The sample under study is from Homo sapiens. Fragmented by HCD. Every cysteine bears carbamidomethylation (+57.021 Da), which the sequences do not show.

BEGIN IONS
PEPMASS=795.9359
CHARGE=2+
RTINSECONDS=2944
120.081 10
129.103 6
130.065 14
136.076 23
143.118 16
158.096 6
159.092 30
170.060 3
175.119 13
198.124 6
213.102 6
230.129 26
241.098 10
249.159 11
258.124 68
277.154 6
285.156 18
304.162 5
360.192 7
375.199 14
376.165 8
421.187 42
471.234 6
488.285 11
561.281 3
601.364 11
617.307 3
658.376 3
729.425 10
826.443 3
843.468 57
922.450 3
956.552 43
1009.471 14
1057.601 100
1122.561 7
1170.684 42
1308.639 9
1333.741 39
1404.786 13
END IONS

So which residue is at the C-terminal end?
R, arginine.

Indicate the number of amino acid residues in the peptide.
It has 13 residues.

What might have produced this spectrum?
WAYLTINQLLAER
Estimated confidence: 0.99

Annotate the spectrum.
imm(Y) 136.076, imm(W) 159.092, y1 175.119, a2 230.129, int YL-CO 249.159, b2 258.124, int YL 277.154, y2 304.162, y3 375.199, b3 421.187, y4 488.285, y5 601.364, b5-H2O 617.307, y11-H2O 2+ 658.376, y6 729.425, y7-NH3 826.443, y7 843.468, y8 956.552, y9 1057.601, y10 1170.684, y11 1333.741, y12 1404.786

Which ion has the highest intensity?
It is y9 at m/z 1057.601: the last 9 residues (TINQLLAER), charge 1+.

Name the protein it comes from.
Inter-alpha-trypsin inhibitor heavy chain H2 (ITIH2, P19823), residues 584 to 596.

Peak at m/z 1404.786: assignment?
The m/z 1404.786 peak is y12, meaning the last 12 residues (AYLTINQLLAER), charge 1+.

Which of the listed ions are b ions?
b2 and b3.